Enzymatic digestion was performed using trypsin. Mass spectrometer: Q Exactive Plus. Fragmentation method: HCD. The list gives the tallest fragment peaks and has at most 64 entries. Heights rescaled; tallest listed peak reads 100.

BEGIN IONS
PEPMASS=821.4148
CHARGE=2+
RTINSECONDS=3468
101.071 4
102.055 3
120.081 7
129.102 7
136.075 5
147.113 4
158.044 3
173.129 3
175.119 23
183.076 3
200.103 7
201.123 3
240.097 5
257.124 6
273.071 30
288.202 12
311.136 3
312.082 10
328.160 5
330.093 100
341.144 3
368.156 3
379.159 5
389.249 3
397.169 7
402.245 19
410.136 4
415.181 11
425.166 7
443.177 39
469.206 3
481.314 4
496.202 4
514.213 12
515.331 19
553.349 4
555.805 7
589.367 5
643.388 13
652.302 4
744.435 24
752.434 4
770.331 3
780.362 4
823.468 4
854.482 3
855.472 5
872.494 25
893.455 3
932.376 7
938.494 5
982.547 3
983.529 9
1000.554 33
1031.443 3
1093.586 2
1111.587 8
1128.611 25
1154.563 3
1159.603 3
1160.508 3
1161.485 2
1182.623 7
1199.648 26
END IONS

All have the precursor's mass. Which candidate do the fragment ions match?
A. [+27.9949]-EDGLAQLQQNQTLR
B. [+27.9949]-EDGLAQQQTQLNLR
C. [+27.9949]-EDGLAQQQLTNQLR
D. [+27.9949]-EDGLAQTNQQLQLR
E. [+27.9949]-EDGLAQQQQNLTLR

B - [+27.9949]-EDGLAQQQTQLNLR.

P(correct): 0.90
Assignments:
Imm-Q: 101.07
Imm-E: 102.06
b1: 158.04
y1: 175.12
int. AQ: 200.10
int. QQ: 257.12
b2: 273.07
y2: 288.20
b3-H2O: 312.08
int. AQQ: 328.16
b3: 330.09
y3: 402.25
a4: 415.18
b4-H2O: 425.17
b4: 443.18
b5-H2O: 496.20
b5: 514.21
y4: 515.33
y9-H2O++: 555.81
y5: 643.39
y6: 744.44
b7: 770.33
y7-H2O: 854.48
y7-NH3: 855.47
y7: 872.49
y8-H2O: 982.55
y8-NH3: 983.53
y8: 1000.55
y9-NH3: 1111.59
y9: 1128.61
y10-NH3: 1182.62
y10: 1199.65